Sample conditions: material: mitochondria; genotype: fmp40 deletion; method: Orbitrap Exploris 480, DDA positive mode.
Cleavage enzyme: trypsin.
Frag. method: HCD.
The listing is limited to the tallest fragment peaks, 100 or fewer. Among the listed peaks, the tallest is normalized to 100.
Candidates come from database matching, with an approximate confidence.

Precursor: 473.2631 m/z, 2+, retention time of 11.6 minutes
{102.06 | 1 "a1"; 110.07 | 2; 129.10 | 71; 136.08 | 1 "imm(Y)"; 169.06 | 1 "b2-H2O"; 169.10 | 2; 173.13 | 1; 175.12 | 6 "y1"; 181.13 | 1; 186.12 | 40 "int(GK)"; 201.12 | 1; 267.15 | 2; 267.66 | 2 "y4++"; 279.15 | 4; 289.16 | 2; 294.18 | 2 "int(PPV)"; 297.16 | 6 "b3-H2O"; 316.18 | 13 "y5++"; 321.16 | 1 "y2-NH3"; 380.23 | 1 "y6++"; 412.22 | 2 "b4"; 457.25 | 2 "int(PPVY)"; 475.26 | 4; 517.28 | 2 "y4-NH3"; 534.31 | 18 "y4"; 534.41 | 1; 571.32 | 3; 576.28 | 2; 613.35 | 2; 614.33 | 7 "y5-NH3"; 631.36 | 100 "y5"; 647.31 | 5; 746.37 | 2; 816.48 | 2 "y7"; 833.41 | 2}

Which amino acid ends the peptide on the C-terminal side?
Arginine, symbol R.

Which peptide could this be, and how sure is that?
  (+42.01)-SGKPPVYR | 99%